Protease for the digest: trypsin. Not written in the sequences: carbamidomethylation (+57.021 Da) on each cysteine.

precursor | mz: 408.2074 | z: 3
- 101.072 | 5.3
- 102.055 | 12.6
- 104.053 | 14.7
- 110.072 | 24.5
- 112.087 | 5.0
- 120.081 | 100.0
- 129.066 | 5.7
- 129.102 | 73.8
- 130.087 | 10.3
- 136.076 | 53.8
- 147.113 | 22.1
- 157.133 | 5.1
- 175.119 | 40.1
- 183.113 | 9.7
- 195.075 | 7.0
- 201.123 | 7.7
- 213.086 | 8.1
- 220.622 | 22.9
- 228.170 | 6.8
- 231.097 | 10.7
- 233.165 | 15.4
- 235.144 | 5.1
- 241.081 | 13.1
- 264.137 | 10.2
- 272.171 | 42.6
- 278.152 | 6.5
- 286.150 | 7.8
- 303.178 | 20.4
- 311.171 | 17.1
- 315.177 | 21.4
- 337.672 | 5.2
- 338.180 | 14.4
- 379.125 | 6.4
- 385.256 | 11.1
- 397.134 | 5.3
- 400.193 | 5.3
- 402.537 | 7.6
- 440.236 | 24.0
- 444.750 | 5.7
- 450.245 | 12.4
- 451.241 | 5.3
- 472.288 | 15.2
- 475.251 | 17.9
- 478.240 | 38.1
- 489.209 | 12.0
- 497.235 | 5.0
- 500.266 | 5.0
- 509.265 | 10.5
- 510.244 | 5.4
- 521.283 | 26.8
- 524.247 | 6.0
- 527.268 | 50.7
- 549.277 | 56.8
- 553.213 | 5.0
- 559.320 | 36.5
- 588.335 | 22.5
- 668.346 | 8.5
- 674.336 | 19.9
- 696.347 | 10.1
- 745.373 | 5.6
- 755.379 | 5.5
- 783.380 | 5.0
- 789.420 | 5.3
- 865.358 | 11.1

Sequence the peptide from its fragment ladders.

Precursor m/z = 408.2074, charge = 3+, neutral mass = 1221.600 Da.

We read the y series from the C-terminus, starting from water plus a proton (19.018):
y1 175.119: +156.101 = R
y2 303.178: +128.059 = Q
y3 440.236: +137.058 = H
y4 527.268: +87.032 = S
y5 674.336: +147.068 = F
y6 745.373: +71.037 = A
Last y ion to MH+: 477.23 = an unassigned stretch

b ions read from the N-terminal end; the starting point is a proton (1.007):
b 315.177: +314.170 = tentatively K + W, order unknown
b 478.240: +163.063 = Y
b 549.277: +71.037 = A
b 696.347: +147.070 = F
b 783.380: +87.033 = S
How far from the last b ion to MH+ minus water? 421.22 = an unassigned stretch

Sequence with mass gaps: {314.170}YAFSHQR.

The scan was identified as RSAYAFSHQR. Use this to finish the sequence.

RSA weighs 314.170, for the gap of 314.170.
Whole peptide: calculated 1221.600 Da, measured 1221.600.

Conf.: 0.99
Annotated peaks: {"Imm-Q": 101.07, "Imm-H": 110.07, "Imm-R-17": 112.09, "Imm-F": 120.08, "Imm-Y": 136.08, "y1": 175.12, "y3^2+": 220.62, "y4^2+": 264.14, "y2-17": 286.15, "y2": 303.18, "b3": 315.18, "y5^2+": 337.67, "y3": 440.24, "a4": 450.25, "b4": 478.24, "y4-17": 510.24, "a5": 521.28, "y4": 527.27, "b5": 549.28, "a6": 668.35, "y5": 674.34, "b6": 696.35, "y6": 745.37, "a7": 755.38, "b7": 783.38}